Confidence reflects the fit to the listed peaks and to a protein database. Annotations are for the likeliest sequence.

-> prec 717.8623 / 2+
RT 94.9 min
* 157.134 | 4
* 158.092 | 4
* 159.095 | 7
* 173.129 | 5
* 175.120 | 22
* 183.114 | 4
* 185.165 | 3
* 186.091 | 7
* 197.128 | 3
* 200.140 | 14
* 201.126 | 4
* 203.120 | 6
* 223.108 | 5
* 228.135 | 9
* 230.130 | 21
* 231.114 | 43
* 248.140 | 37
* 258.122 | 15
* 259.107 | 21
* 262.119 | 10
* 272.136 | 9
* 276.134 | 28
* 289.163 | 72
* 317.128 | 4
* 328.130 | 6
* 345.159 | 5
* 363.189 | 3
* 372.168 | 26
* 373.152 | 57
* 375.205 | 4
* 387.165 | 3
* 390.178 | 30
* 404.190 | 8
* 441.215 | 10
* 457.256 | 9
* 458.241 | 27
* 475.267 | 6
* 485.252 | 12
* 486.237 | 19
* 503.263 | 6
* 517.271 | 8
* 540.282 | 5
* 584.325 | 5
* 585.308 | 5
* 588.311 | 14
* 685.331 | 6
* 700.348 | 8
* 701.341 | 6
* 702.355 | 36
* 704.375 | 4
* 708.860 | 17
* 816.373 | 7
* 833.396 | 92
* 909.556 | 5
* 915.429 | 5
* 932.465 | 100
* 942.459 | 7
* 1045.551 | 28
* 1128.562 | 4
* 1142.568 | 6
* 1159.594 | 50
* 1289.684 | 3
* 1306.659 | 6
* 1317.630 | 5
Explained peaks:
* 175.120 = y1
* 289.163 = y2
* 404.190 = y3
* 517.271 = y4
* 588.311 = y5
* 702.355 = y6
* 833.396 = y7
* 932.465 = y8
* 1045.551 = y9
* 1159.594 = y10
* 1306.659 = y11
* 276.134 = b2
* 390.178 = b3
* 503.263 = b4
* 158.092 = y1-NH3
* 272.136 = y2-NH3
* 387.165 = y3-NH3
* 685.331 = y6-NH3
* 816.373 = y7-NH3
* 1142.568 = y10-NH3
* 258.122 = b2-H2O
* 259.107 = b2-NH3
* 372.168 = b3-H2O
* 373.152 = b3-NH3
* 485.252 = b4-H2O
* 486.237 = b4-NH3
* 584.325 = b5-H2O
* 585.308 = b5-NH3
* 1128.562 = b10-H2O
* 248.140 = a2
* 475.267 = a4
* 708.860 = p-H2O++
* 200.140 = internal NI-CO
* 228.135 = internal NI
* 231.114 = internal VM
* 262.119 = internal FN
* 317.128 = internal MNA
* 345.159 = internal VMN
* 375.205 = internal FNI
* 458.241 = internal NIVM
Plausible peptides: {"QFNIVMNALDNR": "near certain"}
PTMs: none; Matched intensity: 86%; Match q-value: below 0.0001; Measured neutral mass: 1433.710 Da

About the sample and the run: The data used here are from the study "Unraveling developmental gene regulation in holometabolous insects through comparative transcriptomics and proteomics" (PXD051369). Sample: Bombyx mori. Protein digestion was performed with trypsin. MS2 spectra: HCD, acquired on Orbitrap Exploris 480.